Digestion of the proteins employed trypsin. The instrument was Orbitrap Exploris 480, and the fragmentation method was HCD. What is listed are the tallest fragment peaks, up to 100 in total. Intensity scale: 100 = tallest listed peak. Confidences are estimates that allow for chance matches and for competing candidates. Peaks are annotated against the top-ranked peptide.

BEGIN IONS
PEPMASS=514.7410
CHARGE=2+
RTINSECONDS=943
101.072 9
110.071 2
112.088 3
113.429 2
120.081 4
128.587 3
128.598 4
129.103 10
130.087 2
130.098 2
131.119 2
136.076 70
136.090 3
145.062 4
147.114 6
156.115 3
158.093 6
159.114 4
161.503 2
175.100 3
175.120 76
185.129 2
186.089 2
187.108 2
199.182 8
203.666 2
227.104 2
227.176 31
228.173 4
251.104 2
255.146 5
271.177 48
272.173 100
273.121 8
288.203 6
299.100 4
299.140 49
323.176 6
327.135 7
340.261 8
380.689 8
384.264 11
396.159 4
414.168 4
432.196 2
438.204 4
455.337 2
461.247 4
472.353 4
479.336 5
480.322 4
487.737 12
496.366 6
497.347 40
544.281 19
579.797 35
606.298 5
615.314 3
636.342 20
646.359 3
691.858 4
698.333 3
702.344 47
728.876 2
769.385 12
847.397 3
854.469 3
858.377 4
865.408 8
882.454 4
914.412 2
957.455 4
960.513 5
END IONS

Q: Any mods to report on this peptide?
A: None to report.

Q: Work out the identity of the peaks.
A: 175.120 y1, 272.173 y2, 615.314 y5, 702.344 y6, 865.408 y7, 327.135 b2, 414.168 b3, 158.093 y1-NH3, 255.146 y2-NH3, 847.397 y7-H2O, 396.159 b3-H2O, 299.140 a2, 159.114 int(SV-CO), 187.108 int(SV), 251.104 int(YS), 112.088 imm(R-NH3), 136.076 imm(Y)

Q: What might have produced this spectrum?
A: YYSVEDPR, probability 99%

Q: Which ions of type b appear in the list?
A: b2 and b3.

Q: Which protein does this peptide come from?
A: Threonine synthase (thrC, Q726E3, Nitratidesulfovibrio vulgaris), residues 297 to 304.